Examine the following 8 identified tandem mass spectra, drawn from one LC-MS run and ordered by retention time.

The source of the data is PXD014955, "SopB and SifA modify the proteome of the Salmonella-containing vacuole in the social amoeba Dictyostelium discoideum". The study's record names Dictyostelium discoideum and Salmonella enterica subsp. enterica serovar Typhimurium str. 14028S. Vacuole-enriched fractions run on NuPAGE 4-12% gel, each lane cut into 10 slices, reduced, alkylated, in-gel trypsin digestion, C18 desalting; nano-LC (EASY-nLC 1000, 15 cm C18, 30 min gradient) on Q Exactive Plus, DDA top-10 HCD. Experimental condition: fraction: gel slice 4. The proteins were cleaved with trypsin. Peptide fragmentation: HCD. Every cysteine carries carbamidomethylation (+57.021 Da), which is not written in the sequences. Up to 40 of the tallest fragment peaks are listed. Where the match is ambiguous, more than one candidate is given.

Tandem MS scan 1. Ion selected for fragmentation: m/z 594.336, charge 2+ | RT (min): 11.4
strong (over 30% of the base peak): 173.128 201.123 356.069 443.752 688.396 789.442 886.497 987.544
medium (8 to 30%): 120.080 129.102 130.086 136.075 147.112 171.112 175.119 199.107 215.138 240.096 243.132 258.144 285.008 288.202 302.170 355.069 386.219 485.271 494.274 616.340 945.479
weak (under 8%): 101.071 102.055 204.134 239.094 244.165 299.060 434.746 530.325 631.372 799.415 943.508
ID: TVTPTGTLELR
Reliability: 99%
Not ruled out: nothing close
Calculated mass: 1186.6558 Da; Matched intensity: 75%; Cleavages seen: 8 of 10; Precursor neutral mass: 1186.657 Da; Order not shown by the fragments: T1-V2, L8-E9
Assigned peaks:
102.055	imm(E)
171.112	int(TP-CO)
173.128	a(2)
175.119	y(1)
199.107	int(TP)
201.123	b(2)
215.138	int(TL)
243.132	int(LE)
288.202	y(2)
302.170	b(3)
386.219	y(7)-H2O 2+
434.746	y(8)-H2O 2+
443.752	y(8) 2+
485.271	y(9)-H2O 2+
494.274	y(9) 2+
530.325	y(4)
631.372	y(5)
688.396	y(6)
789.442	y(7)
886.497	y(8)
987.544	y(9)

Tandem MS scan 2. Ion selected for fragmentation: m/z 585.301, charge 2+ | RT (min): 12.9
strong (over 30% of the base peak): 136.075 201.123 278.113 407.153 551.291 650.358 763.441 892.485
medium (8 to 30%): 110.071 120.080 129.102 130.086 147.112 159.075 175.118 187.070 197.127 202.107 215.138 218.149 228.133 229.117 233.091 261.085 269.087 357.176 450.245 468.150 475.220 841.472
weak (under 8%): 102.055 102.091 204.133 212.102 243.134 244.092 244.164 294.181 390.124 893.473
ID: YNELVTGAFR
Reliability: 99%
Not ruled out: nothing close
Calculated mass: 1168.5877 Da; Matched intensity: 70%; Cleavages seen: 6 of 9; Precursor neutral mass: 1168.587 Da; Order not shown by the fragments: Y1-N2, G7-F9
Assigned peaks:
102.055	imm(E)
120.080	imm(F)
136.075	imm(Y)
159.075	int(TG)
175.118	y(1)
201.123	int(VT)
215.138	int(EL-CO)
243.134	int(EL)
244.092	int(NE)
261.085	b(2)-NH3
278.113	b(2)
357.176	int(NEL)
390.124	b(3)-NH3
407.153	b(3)
450.245	y(4)
551.291	y(5)
650.358	y(6)
763.441	y(7)
892.485	y(8)

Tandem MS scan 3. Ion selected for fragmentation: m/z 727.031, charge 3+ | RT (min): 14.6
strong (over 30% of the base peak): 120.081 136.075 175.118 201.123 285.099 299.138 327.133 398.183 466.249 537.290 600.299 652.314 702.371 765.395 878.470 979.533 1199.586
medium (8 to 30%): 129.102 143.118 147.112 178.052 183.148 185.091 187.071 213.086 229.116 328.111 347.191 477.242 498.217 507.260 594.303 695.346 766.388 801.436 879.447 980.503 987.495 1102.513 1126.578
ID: M[+15.9949]HIPVVGETPDDAVNQLAEK
Reliability: 99%
Not ruled out: nothing close
Calculated mass: 2178.0627 Da; Matched intensity: 37%; Cleavages seen: 11 of 19; Precursor neutral mass: 2178.071 Da; Order not shown by the fragments: M1-H2, P4-V5, V6-E8, D12-A13, N15-L17, A18-E19
Assigned peaks:
129.102	y(1)-H2O
147.112	y(1)
285.099	b(2)
328.111	int(PDD)
347.191	y(3)
398.183	b(3)
498.217	int(PDDAV)
594.303	b(5)
600.299	y(11) 2+
702.371	y(6)
801.436	y(7)
879.447	b(8)
980.503	b(9)
987.495	y(9)
1102.513	y(10)
1199.586	y(11)

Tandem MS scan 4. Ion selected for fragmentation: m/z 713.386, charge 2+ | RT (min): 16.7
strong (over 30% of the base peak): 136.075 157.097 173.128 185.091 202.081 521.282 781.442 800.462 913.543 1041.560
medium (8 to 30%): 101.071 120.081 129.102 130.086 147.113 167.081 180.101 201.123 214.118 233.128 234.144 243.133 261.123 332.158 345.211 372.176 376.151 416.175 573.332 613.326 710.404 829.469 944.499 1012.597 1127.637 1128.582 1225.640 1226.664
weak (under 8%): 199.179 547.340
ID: SLPSPYAYSLLSK
Reliability: 99%
Not ruled out: nothing close
Calculated mass: 1424.7551 Da; Matched intensity: 68%; Cleavages seen: 9 of 12; Precursor neutral mass: 1424.757 Da; Order not shown by the fragments: S1-L2, S9-L11
Assigned peaks:
129.102	y(1)-H2O
130.086	y(1)-NH3
136.075	imm(Y)
147.113	y(1)
157.097	int(PS-CO)
167.081	int(PS-H2O)
173.128	a(2)
185.091	int(PS)
201.123	b(2)
233.128	int(PY-CO)
234.144	y(2)
261.123	int(PY)
332.158	int(PYA)
521.282	y(9) 2+
547.340	y(5)
613.326	y(11) 2+
710.404	y(6)
781.442	y(7)
944.499	y(8)
1041.560	y(9)
1128.582	y(10)
1225.640	y(11)

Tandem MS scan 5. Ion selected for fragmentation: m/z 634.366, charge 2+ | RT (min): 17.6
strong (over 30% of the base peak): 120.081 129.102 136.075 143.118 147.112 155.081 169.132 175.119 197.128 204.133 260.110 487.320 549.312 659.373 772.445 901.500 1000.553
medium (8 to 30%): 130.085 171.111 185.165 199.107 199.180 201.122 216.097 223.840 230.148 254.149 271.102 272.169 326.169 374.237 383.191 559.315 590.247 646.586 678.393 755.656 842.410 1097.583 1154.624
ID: IGPVELGDLGLGK
Reliability: 99%
Not ruled out: nothing close
Calculated mass: 1266.7184 Da; Matched intensity: 67%; Cleavages seen: 10 of 12; Precursor neutral mass: 1266.717 Da; Order not shown by the fragments: G7-D8, G10-L11
Assigned peaks:
129.102	y(1)-H2O
130.085	y(1)-NH3
143.118	a(2)
147.112	y(1)
155.081	int(GP)
169.132	int(PV-CO)
171.111	b(2)
197.128	int(PV)
204.133	y(2)
254.149	int(GPV)
326.169	int(PVE)
374.237	y(4)
383.191	int(GPVE)
487.320	y(5)
549.312	y(11) 2+
659.373	y(7)
772.445	y(8)
901.500	y(9)
1000.553	y(10)
1154.624	y(12)

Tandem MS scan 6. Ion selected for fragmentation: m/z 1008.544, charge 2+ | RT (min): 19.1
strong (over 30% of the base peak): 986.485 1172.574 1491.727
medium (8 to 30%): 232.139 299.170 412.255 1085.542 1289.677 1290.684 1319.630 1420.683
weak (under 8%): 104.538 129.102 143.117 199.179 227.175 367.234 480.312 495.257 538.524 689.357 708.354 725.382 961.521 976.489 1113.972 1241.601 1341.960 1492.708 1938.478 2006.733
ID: LIANIATFSVPAETQLDGR
Reliability: 99%
Not ruled out: nothing close
Calculated mass: 2015.0688 Da; Matched intensity: 68%; Cleavages seen: 9 of 18; Precursor neutral mass: 2015.073 Da; Order not shown by the fragments: A3-N4, T7-F8, P11-E13, T14-D17, G18-R19
Assigned peaks:
199.179	a(2)
227.175	b(2)
232.139	y(2)
299.170	int(IAN)
412.255	b(4)
689.357	y(6)
986.485	y(9)
1085.542	y(10)
1172.574	y(11)
1420.683	y(13)
1491.727	y(14)

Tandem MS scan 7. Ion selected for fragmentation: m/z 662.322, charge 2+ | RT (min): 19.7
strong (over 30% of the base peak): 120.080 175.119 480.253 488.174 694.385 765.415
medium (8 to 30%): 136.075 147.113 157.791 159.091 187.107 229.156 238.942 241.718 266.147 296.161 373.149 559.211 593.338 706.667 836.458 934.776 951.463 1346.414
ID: [-17.0265]-QNFDAATLSAFR
Reliability: 99%
Not ruled out: nothing close
Calculated mass: 1322.6255 Da; Matched intensity: 71%; Cleavages seen: 7 of 11; Precursor neutral mass: 1322.629 Da; Order not shown by the fragments: Q1-F3, S9-F11
Assigned peaks:
120.080	imm(F)
175.119	y(1)
373.149	b(3)
480.253	y(4)
488.174	b(4)
559.211	b(5)
593.338	y(5)
694.385	y(6)
765.415	y(7)
836.458	y(8)

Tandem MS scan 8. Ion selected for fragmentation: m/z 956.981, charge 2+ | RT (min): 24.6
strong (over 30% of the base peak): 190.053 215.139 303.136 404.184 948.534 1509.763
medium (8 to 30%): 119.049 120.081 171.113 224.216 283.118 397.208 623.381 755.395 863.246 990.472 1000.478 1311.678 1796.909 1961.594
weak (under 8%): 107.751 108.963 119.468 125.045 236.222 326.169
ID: [+42.0106]-M[+15.9949]ITPTSFEPVELLYSK
Reliability: 90%
Not ruled out: nothing close
Calculated mass: 1911.9540 Da; Matched intensity: 75%; Cleavages seen: 7 of 15; Precursor neutral mass: 1911.947 Da; Order not shown by the fragments: P4-T5, S6-E8, P9-E11, Y14-K16
Assigned peaks:
120.081	imm(F)
190.053	b(1)
215.139	int(IT)
303.136	b(2)
326.169	int(EPV)
397.208	y(3)
404.184	b(3)
623.381	y(5)
755.395	y(13) 2+
948.534	y(8)
1311.678	y(11)
1509.763	y(13)